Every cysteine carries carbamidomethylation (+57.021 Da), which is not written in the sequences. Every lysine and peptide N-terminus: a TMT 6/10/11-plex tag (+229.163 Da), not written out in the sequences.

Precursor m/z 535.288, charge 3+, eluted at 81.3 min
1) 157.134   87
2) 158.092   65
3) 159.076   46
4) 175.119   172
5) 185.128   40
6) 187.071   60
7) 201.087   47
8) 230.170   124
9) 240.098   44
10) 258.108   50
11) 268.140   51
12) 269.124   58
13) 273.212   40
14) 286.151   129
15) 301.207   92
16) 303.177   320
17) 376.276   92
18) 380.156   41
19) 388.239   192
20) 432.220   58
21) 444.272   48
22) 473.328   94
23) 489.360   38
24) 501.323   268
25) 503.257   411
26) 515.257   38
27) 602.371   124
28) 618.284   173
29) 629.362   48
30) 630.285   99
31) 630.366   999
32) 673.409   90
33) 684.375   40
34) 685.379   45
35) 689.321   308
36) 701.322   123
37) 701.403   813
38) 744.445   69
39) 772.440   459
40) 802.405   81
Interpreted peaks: 630.37 -> b4+, 503.26 -> y4+, 303.18 -> y2+, 689.32 -> y6+, 501.32 -> b3+, 388.24 -> b2+, 618.28 -> y5+, 175.12 -> y1+, 286.15 -> y2-NH3+, 230.17 -> intact tag, 602.37 -> a4+, 473.33 -> a3+, 301.21 -> b1+, 157.13 -> AI-CO internal, 802.41 -> y7+, 158.09 -> y1-NH3+, 187.07 -> AD internal, 432.22 -> y3+, 258.11 -> EQ internal, 201.09 -> AE internal, 159.08 -> AD-CO internal, 240.10 -> EQ-H2O internal, 273.21 -> a1+, 185.13 -> AI internal
Likeliest peptide: ASLETAIADAEQR
Posterior probability: 0.95
Modified residues: only the fixed ones
Chemical formula: C64[13C]4H115N18[15N]O25
Explained intensity: 65%
Backbone bonds with an ion: 11 of 12
Protein's organism: Homo sapiens
Neutral mass: 1602.842 Da
Order taken from the database: T5-A6

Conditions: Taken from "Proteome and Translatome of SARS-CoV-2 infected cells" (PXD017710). Organism of origin: Homo sapiens. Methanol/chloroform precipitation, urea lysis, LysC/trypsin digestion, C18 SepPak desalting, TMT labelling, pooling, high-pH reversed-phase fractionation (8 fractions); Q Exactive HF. The sample: run type: fraction series; material: cells; fraction: 2. Proteolytic enzyme: trypsin. The measurements used Q Exactive HF as the mass spectrometer and HCD for fragmentation.